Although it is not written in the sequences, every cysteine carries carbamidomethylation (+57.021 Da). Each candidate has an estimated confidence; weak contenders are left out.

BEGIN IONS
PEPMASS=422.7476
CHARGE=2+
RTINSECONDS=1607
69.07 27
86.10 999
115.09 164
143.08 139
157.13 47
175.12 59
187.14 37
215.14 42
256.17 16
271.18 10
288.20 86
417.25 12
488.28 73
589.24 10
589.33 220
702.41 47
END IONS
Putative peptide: AAITAEIR
Match confidence: 0.95
Chemical formula: C36H65N11O12; Mass error: -0.9 ppm; Share of listed intensity explained: 96%; Residues whose order the peaks leave open: none
Peak identities:
imm L/I 86.10
a2 115.09
b2 143.08
y1 175.12
IT-CO internal 187.14
IT internal 215.14
b3 256.17
y2-NH3 271.18
y2 288.20
y3 417.25
y4 488.28
y5 589.33
y6 702.41

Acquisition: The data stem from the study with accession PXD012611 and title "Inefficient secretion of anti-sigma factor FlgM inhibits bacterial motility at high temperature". The biological material was derived from Escherichia coli. The study compares the proteome and transcriptome of Escherichia coli grown at 37°C and at febrile 42°C to explain why motility drops at high temperature. Proteomes were measured by data-independent acquisition, with a project-specific spectral library built from a pooled peptide sample split into high-pH fractions. Recorded for this sample: run type: fraction series; material: cells; pool: peptides of all growth temperatures (37°C and 42°C); extract: high pH reversed-phase peptide fraction. The peptides result from digestion with trypsin. The instrument in this experiment was Q Exactive.